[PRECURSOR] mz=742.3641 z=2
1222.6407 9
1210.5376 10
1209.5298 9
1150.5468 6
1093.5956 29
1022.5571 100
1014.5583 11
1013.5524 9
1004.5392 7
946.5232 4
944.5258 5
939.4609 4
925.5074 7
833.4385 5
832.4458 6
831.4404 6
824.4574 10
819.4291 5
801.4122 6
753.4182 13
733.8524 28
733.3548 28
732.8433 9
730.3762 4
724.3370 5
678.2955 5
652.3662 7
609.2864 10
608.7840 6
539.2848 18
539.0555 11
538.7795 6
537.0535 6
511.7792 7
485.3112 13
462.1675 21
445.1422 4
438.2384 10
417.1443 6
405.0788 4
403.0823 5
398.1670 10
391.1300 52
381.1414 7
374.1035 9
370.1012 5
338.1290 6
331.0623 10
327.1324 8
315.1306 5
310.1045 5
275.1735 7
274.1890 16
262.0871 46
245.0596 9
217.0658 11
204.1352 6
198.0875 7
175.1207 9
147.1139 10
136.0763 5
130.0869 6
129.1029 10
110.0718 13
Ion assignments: y1 (147.1139), y2 (204.1352), y3 (275.1735), y4 (438.2384), y5 (539.2848), y6 (652.3662), y7 (753.4182), y8 (824.4574), y9 (925.5074), y10 (1022.5571), y10++ (511.7792), y11 (1093.5956), y12 (1222.6407), b2 (262.0871), b3 (391.1300), b4 (462.1675), y1-H2O (129.1029), y1-NH3 (130.0869), y10-H2O (1004.5392), b2-CH4SO (198.0875), b2-NH3 (245.0596), b3-CH4SO (327.1324), b3-NH3 (374.1035), b4-CH4SO (398.1670), b4-NH3 (445.1422), p-H2O++ (733.3548), p-NH3++ (733.8524), internal NEA (315.1306), immonium Y (136.0763)
Proposed peptide: M(ox)NEAPTATLTYAGK (0.99)
Mods: oxidation on M1 | Calculated mass: 1482.7024 Da | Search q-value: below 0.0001 | Source protein: Citrate synthase (gltA, A0A4P6HN22)

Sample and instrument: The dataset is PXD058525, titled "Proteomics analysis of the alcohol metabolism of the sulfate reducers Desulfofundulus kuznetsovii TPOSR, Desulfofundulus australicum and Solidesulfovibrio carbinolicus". Sample details: material: cells; genotype: wild type; treatment: electron donor: methanol; dose: 20 mM; medium: sulfate basal medium with cobalt and vitamin B12; time: mid-exponential phase. Protein digestion was performed with trypsin. Instrument and fragmentation method: Orbitrap Exploris 480, HCD.